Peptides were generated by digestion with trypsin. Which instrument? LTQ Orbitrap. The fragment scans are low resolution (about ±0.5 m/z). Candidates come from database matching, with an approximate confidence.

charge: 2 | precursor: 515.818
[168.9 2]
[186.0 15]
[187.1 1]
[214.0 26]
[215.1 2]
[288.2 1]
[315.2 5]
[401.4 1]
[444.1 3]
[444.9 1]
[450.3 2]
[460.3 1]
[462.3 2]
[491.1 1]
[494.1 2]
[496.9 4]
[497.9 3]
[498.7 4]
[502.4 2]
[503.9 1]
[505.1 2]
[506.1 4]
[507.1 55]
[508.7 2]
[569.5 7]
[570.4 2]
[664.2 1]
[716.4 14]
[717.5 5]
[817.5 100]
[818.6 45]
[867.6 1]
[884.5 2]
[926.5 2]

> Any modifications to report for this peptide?
No, nothing to report.

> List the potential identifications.
1. NVTFPVLLK, very strong

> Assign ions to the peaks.
y7 (817.5), parent-H2O(2+) (507.1), y7 isotope (818.6), b2 (214.0), a2 (186.0), y6 (716.4), y5 (569.5), b3 (315.2), y6 isotope (717.5), b4-H2O (444.1), y5 isotope (570.4), b8 (884.5), b4 (462.3), b4-H2O isotope (444.9)

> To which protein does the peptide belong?
Methylcrotonoyl-CoA carboxylase alpha chain (LEL_07275, A0A168FJZ2, Akanthomyces lecanii), residues 177 to 185.

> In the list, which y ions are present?
y5, y6 and y7.

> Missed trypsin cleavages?
There are none.

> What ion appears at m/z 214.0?
Peak m/z 214.0 -> b2: the first 2 residues (NV), charge 1+.